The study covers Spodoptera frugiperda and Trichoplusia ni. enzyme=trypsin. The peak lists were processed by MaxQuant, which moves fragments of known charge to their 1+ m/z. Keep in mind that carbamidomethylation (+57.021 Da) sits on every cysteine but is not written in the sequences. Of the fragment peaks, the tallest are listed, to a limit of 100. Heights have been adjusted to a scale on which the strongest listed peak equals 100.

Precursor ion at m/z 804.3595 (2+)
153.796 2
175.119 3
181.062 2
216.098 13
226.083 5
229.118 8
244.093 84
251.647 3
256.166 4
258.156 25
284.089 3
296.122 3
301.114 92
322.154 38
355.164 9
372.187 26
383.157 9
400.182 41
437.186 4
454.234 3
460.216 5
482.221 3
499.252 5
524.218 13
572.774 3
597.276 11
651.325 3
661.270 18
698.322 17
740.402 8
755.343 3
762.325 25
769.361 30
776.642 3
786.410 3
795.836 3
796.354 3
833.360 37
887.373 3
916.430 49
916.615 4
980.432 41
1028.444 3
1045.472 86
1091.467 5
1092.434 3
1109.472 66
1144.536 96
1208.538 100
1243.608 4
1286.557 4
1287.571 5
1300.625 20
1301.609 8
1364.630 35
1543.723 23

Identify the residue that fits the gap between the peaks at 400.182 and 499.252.
The interval measures 99.070 and matches valine (V), residue mass 99.068.

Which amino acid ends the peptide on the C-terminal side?
Arginine, R.

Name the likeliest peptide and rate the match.
NEGVVEFATHSDM(ox)R 99%

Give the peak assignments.
1208.538 -> y_10, 1144.536 -> y_10-CH4SO, 301.114 -> b_3, 1045.472 -> y_9-CH4SO, 244.093 -> b_2, 1109.472 -> y_9, 916.430 -> y_8-CH4SO, 400.182 -> b_4, 980.432 -> y_8, 322.154 -> y_2, 833.360 -> y_7, 1364.630 -> y_12, 769.361 -> y_7-CH4SO, 372.187 -> a_4, 762.325 -> y_6, 258.156 -> y_2-CH4SO, 1300.625 -> y_12-CH4SO, 661.270 -> y_5, 698.322 -> y_6-CH4SO, 524.218 -> y_4, 216.098 -> a_2, 597.276 -> y_5-CH4SO, 383.157 -> b_4-NH3, 229.118 -> internal VE, 460.216 -> y_4-CH4SO, 1091.467 -> y_9-H2O, 226.083 -> b_2-H2O, 499.252 -> b_5, 1287.571 -> b_12 iso1, 256.166 -> internal GVV, 1286.557 -> b_12, 1243.608 -> y_11-CH4SO, 437.186 -> y_3, 795.836 -> parent-NH3^2, 1092.434 -> y_9-NH3, 482.221 -> b_5-NH3, 175.119 -> y_1, 284.089 -> b_3-NH3

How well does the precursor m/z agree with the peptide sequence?
From the calculated m/z, 804.3596, an error of -0.1 ppm follows.

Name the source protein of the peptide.
Serine/arginine-rich splicing factor 5 isoform X1 (LOC126911682, A0A9R0F0S9, Spodoptera frugiperda), residues 152 to 165 (other genes whose proteins hold it: 2).

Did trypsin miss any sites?
Missed sites: 0.

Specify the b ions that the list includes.
b2, b3, b4, b5 and b12.